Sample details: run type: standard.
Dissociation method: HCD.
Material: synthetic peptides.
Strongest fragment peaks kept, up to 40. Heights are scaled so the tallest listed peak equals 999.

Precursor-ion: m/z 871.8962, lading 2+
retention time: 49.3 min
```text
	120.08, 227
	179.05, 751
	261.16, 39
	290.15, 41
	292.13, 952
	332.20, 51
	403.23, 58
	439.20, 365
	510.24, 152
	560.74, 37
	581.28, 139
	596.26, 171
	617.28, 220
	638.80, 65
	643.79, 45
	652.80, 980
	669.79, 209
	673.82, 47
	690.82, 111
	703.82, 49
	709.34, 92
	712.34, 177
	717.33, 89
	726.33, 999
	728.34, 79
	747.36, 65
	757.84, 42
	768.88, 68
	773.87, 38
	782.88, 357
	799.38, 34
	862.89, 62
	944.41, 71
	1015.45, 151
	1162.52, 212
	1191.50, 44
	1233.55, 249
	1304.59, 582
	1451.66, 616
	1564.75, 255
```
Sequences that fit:
  IDYGTGHEAAFAAFLC(cam), 99%
Chemical formula: C79H111N19O24S | Precursor mass error: +0.5 ppm | Order taken from the database: I1-D2, Y3-A9
Matched peaks:
```text
	120.08, 227 (F immonium)
	179.05, 751 (y1)
	261.16, 39 (internal FL)
	290.15, 41 (internal AAF)
	292.13, 952 (y2)
	332.20, 51 (internal AFL)
	403.23, 58 (internal AAFL)
	439.20, 365 (y3)
	510.24, 152 (y4)
	560.74, 37 (?)
	581.28, 139 (y5)
	596.26, 171 (?)
	617.28, 220 (b12²⁺)
	638.80, 65 (?)
	643.79, 45 (b13-H2O²⁺)
	652.80, 980 (b13²⁺)
	669.79, 209 (?)
	673.82, 47 (?)
	690.82, 111 (?)
	703.82, 49 (?)
	709.34, 92 (?)
	712.34, 177 (?)
	717.33, 89 (b14-H2O²⁺)
	726.33, 999 (b14²⁺)
	728.34, 79 (y6)
	747.36, 65 (?)
	757.84, 42 (y14²⁺)
	768.88, 68 (?)
	773.87, 38 (b15-H2O²⁺)
	782.88, 357 (b15²⁺)
	799.38, 34 (y7)
	862.89, 62 (precursor-H2O²⁺)
	944.41, 71 (b9)
	1015.45, 151 (b10)
	1162.52, 212 (b11)
	1191.50, 44 (?)
	1233.55, 249 (b12)
	1304.59, 582 (b13)
	1451.66, 616 (b14)
	1564.75, 255 (b15)
```